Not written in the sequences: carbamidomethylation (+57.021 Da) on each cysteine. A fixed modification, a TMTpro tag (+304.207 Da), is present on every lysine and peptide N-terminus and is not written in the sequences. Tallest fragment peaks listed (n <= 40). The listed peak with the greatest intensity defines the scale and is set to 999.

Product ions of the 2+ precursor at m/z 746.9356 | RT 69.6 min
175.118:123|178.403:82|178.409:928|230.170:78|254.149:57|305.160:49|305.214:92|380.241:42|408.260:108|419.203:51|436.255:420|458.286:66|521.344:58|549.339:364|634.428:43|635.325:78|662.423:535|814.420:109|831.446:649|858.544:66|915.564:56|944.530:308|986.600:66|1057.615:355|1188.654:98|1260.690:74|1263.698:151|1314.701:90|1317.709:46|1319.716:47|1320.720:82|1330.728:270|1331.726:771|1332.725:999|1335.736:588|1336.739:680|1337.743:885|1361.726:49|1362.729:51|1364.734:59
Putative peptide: MILPVGAANFR
How sure: 99%
Other candidates: none
Calculated monoisotopic mass: 1491.8556 Da
Mass error: +0.7 ppm
Specificity: one end was not made by the enzyme
Marked peaks:
- 175.12: y1 +R
- 635.33: y6
- 831.45: y8 +PV
- 944.53: y9 +L
- 1057.62: y10 +I
- 436.26: b1 +M
- 549.34: b2 +I
- 662.42: b3 +L
- 858.54: b5 +PV
- 915.56: b6 +G
- 986.60: b7 +A
- 305.16: y2-NH3
- 419.20: y3-NH3
- 814.42: y8-NH3
- 408.26: a1
- 521.34: a2
- 634.43: a3
- 254.15: internal PVG
- 305.21: cleaved tag

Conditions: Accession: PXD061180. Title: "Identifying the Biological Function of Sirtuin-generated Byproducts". Sample source (organism): Homo sapiens. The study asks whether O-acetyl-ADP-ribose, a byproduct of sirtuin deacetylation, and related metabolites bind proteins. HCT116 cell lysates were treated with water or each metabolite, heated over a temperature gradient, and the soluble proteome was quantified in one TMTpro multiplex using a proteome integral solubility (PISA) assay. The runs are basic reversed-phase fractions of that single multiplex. Conditions of this sample: strain: HCT116; material: cell lysate; extract: soluble fraction after 48-58 °C heat gradient; multiplexed treatments: water control, O-acetyl-ADP-ribose, ADP-ribose, nicotinamide, NAD, AMP (1 mM each). Peptides were produced with trypsin as the protease. Tandem mass spectra were obtained on Orbitrap Fusion Lumos by means of HCD fragmentation.